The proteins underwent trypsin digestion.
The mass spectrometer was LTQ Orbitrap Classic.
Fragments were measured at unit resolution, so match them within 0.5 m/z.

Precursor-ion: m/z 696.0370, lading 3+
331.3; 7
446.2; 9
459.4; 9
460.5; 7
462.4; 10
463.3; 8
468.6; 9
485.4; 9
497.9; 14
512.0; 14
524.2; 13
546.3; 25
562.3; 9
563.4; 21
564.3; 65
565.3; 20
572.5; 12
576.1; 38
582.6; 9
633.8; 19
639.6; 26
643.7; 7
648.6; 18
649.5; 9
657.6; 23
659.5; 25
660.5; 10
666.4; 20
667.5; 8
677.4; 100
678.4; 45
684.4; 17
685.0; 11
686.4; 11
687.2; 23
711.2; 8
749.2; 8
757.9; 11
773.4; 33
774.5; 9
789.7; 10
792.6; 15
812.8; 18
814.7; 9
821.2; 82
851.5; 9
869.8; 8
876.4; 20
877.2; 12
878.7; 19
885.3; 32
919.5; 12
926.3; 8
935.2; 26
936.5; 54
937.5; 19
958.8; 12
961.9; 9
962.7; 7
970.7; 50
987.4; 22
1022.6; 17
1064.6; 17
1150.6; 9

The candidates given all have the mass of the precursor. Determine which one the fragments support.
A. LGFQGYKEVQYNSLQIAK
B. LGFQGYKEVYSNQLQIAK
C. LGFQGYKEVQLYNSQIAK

Which one? A, LGFQGYKEVQYNSLQIAK.

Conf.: very strong
Identified fragments:
y3 331.3
b4 446.2
y4 459.4
b8 2+ 462.4
b9 2+ 512.0
y5 572.5
b10 2+ 576.1
y10 2+ 582.6
y16 3+ 639.6
b11 2+ 657.6
y6 659.5
y6 iso1 660.5
b6 666.4
b6 iso1 667.5
y12 2+ 711.2
b13 2+ 757.9
y7 773.4
y7 iso1 774.5
y13 2+ 792.6
b14 2+ 814.7
y14 2+ 821.2
b15 2+ 878.7
y15 2+ 885.3
y8-NH3 919.5
b16 2+ 935.2
y8 936.5
y8 iso1 937.5
y16 2+ 958.8
b17 2+ 970.7
y17 2+ 987.4
b9 1022.6
y9 1064.6
b10 1150.6